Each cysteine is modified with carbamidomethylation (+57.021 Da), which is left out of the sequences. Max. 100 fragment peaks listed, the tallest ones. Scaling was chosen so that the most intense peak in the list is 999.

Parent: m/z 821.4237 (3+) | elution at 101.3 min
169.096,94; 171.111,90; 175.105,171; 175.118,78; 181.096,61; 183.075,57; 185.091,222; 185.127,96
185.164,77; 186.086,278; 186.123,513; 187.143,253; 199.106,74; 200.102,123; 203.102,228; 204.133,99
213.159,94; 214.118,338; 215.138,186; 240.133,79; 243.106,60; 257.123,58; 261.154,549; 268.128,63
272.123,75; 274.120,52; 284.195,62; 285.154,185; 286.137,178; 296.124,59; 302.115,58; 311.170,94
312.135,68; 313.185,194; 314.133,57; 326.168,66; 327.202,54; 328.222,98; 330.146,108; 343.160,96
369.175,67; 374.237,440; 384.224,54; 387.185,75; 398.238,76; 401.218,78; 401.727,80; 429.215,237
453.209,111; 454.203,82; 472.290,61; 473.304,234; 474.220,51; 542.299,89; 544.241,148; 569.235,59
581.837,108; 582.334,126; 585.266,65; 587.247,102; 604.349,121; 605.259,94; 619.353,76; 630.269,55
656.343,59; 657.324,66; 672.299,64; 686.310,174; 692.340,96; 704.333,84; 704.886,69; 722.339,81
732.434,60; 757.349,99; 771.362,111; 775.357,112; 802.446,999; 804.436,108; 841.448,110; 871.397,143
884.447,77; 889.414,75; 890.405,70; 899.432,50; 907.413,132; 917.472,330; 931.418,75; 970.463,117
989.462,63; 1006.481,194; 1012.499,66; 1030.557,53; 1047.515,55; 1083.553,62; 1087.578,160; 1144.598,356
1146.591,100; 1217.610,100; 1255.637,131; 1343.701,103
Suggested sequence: TTTTSMVANVLAQGGLDPTMVIGGK (confidence 99%)
Monoisotopic mass: 2461.2556 Da; Precursor error: -2.6 ppm; Protein: UDP-N-acetylmuramate--L-alanine ligase (murC, A0A0K2G878); Location: 153-177; Observed mass: 2461.249 Da; Order not shown by the fragments: T3-V7, A8-N9, A12-Q13, P18-T19, G24-K25
Labelled peaks: 802.45 is y8, 261.15 is y3, 186.12 is y2-H2O, 374.24 is y4, 1144.60 is y12, 214.12 is internal-NV, 917.47 is y9, 186.09 is internal-AN, 429.22 is internal-PTMV, 473.30 is y5, 203.10 is b2, 185.09 is b2-H2O, 313.19 is internal-LAQ, 1006.48 is b10, 285.15 is internal-VAN, 286.14 is b3-H2O, 175.11 is a2, 1087.58 is y11, 907.41 is b9, 1255.64 is y13-NH3, 200.10 is internal-AQ, 604.35 is y6, 775.36 is b8-H2O, 330.15 is internal-PTM, 1343.70 is y14, 204.13 is y2, 185.13 is internal-LA, 343.16 is internal-GGLD, 605.26 is b6-H2O, 213.16 is internal-VL, 171.11 is internal-VA, 542.30 is internal-PTMVI, 704.33 is b7-H2O, 722.34 is b7, 401.73 is y8²⁺, 401.22 is internal-MVIG, 185.16 is internal-VL-CO, 398.24 is internal-ANVL, 889.41 is b9-H2O, 387.19 is b4-H2O, 199.11 is internal-PT, 312.14 is internal-PTM-H2O, 326.17 is internal-LDP, 989.46 is b10-NH3, 284.20 is internal-VLA, 181.10 is internal-PT-H2O, 243.11 is internal-QGG, 296.12 is internal-DPT-H2O, 257.12 is internal-AQG, 314.13 is internal-DPT, 327.20 is internal-NVL, 384.22 is internal-VANV, 1030.56 is y10, 474.22 is b5-H2O

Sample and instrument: Species: Nitrospira moscoviensis. Sample conditions: run type: fraction series; strain: M-1; genome: NZ_CP011801.1; material: cells; medium: NOB mineral salts medium with nitrite; setting: membrane bioreactor, steady state; extract: soluble protein fraction, high pH reversed-phase fractionated; fraction: high pH fraction 7. Digestion was done with trypsin. Measured on Q Exactive.